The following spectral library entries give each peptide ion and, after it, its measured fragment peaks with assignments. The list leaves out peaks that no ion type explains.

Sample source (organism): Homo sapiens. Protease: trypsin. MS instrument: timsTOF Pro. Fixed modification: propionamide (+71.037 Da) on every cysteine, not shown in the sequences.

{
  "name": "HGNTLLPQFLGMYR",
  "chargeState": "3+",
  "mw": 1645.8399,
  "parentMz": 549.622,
  "mass": [636.346, 526.244, 523.264, 639.328, 786.394, 1011.509, 410.181, 914.454, 506.259, 861.464, 608.348, 392.169, 505.251, 618.335, 495.270, 497.748, 226.118, 373.190, 262.135, 469.226],
  "abundance": [100, 93, 87, 82, 69, 60, 45, 42, 39, 29, 28, 25, 25, 22, 19, 15, 14, 11, 10, 10],
  "ion": ["b6", "y4", "b5", "y5", "y6", "y8", "b4", "y7", "y8(2+)", "b8", "a6", "b4-H2O", "b5-H2O", "b6-H2O", "a5", "y8-NH3(2+)", "internal PQ", "internal PQF", "b5(2+)", "y3"]
}
Estimated probability: 99%

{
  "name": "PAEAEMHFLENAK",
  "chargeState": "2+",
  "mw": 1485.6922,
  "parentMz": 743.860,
  "mass": [721.388, 369.175, 989.486, 858.447, 498.216, 298.143, 766.315, 574.321, 650.810, 332.194, 461.240, 695.332, 660.315, 913.381, 595.288, 1189.548, 659.812, 1118.528, 443.228, 629.258],
  "abundance": [100, 61, 57, 53, 52, 47, 46, 38, 38, 36, 36, 36, 34, 33, 29, 28, 27, 27, 23, 22],
  "ion": ["y6", "b4", "y8", "y7", "b5", "b3", "b7", "y5", "y11-H2O(2+)", "y3", "y4", "y12(2+)", "y11(2+) M+1", "b8", "y10(2+)", "y10", "y11(2+)", "y9", "y4-H2O", "b6"]
}
Estimated probability: 99%

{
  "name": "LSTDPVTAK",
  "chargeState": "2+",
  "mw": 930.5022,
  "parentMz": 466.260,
  "mass": [515.318, 818.427, 731.393, 630.349, 319.199, 497.312, 496.250, 312.159, 418.271, 713.384, 197.131],
  "abundance": [100, 77, 70, 36, 24, 8, 5, 5, 5, 4, 4],
  "ion": ["y5", "y8", "y7", "y6", "y3", "y5-H2O", "b5-H2O", "internal DPV", "y4", "y7-H2O", "internal PV"]
}
Estimated probability: 99%